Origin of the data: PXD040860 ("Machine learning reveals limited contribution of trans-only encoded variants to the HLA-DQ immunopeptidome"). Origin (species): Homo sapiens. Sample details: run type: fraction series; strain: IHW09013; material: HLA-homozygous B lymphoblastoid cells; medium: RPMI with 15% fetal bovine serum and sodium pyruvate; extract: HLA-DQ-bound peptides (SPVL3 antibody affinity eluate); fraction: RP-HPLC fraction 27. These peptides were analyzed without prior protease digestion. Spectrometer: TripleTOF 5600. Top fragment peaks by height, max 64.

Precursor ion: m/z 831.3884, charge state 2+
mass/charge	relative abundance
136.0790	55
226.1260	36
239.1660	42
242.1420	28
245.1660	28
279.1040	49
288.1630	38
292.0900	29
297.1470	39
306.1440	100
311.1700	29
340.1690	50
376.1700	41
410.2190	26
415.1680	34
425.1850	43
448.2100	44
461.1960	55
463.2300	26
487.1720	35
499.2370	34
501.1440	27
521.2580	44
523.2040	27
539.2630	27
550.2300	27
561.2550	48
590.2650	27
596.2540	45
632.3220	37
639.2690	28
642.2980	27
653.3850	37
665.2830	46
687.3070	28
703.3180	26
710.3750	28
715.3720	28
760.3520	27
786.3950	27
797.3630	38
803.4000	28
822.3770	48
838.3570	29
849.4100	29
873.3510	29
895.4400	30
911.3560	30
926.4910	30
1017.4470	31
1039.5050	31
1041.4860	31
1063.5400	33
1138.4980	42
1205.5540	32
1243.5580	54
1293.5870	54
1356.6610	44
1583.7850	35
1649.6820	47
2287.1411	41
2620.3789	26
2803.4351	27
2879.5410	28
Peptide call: FGTLSDFFDALDKAD
Estimated probability: 0.90
PTMs: none; Formula: C76H108N16O26; Error: +0.1 ppm; Explained intensity: 19%; Source protein: Alpha-mannosidase 2 (MAN2A1, Q16706); Species: Homo sapiens; Stretches of unproven order: F1-T3, S5-D6, F7-D9, A10-L11, D12-D15
Assignments: b3 (306.1440); y4 (448.2100); y9 2+ (521.2580); y6 (632.3220); precursor-H2O 2+ (822.3770); y9 (1041.4860); y10-H2O (1138.4980); y11 (1243.5580); y12 (1356.6610)